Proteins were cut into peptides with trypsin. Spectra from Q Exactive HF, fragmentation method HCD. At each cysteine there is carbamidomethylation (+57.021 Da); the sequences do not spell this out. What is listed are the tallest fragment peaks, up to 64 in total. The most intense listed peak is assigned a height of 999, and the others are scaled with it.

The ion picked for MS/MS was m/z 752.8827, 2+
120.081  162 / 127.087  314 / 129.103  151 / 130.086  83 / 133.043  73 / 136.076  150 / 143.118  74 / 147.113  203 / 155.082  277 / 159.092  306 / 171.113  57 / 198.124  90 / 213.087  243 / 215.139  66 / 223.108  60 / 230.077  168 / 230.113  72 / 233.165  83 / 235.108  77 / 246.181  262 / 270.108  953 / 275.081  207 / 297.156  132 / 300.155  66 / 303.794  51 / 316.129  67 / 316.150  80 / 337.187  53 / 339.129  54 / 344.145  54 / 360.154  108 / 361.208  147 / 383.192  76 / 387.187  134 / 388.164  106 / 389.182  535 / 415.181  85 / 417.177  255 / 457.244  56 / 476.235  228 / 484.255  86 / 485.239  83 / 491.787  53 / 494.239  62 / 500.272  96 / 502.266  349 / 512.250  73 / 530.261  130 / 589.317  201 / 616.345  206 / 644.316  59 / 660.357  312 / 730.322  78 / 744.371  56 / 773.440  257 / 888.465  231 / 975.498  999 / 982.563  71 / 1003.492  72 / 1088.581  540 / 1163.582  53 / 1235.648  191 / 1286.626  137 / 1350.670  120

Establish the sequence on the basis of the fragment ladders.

In neutral form, the 2+ precursor at m/z 752.8827 has a mass of 1503.751 Da.

y series from the C-terminal end, starting value H2O + H+ (19.018):
y1 147.113: +128.095 = K
y2 246.181: +99.068 = V
y3 361.208: +115.027 = D
y4 476.235: +115.027 = D
y5 589.317: +113.082 = L/I
y6 660.357: +71.040 = A
y7 773.440: +113.083 = L/I
y8 888.465: +115.025 = D
y9 975.498: +87.033 = S
y10 1088.581: +113.083 = L/I
y11 1235.648: +147.067 = F
y12 1350.670: +115.022 = D
The whole peptide (MH+) lies 154.09 above the last y ion, matching a gap, perhaps G + P

Reading from the N-terminal end, the b series starts at a proton (1.007):
b2 155.082: +154.075 = a gap, perhaps G + P
b3 270.108: +115.026 = D
b4 417.177: +147.069 = F
b5 530.261: +113.084 = L/I

Combined: {154.075}DFLSDLALDDVK. These steps give only the mass of each gap. L is written for L/I.

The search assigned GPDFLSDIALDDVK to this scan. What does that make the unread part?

- GP: calculated 154.074, observed 154.075
Peptide mass: 1503.746 Da (calculated).

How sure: 0.99
Peak assignments: 147.113 [y1 +K]; 246.181 [y2 +V]; 361.208 [y3 +D]; 476.235 [y4 +D]; 589.317 [y5 +L]; 660.357 [y6 +A]; 773.440 [y7 +I]; 888.465 [y8 +D]; 975.498 [y9 +S]; 1088.581 [y10 +L]; 1235.648 [y11 +F]; 1350.670 [y12 +D]; 155.082 [b2 +GP]; 270.108 [b3 +D]; 417.177 [b4 +F]; 530.261 [b5 +L]; 129.103 [y1-H2O]; 130.086 [y1-NH3]; 512.250 [b5-H2O]; 127.087 [a2]; 389.182 [a4]; 502.266 [a5]; 744.371 [prec-NH3++]; 213.087 [internal-PD]; 300.155 [internal-DIA]; 316.150 [internal-LSD]; 344.145 [internal-LDD]; 360.154 [internal-PDF]; 387.187 [internal-SDIA]; 415.181 [internal-ALDD]; 120.081 [Imm-F]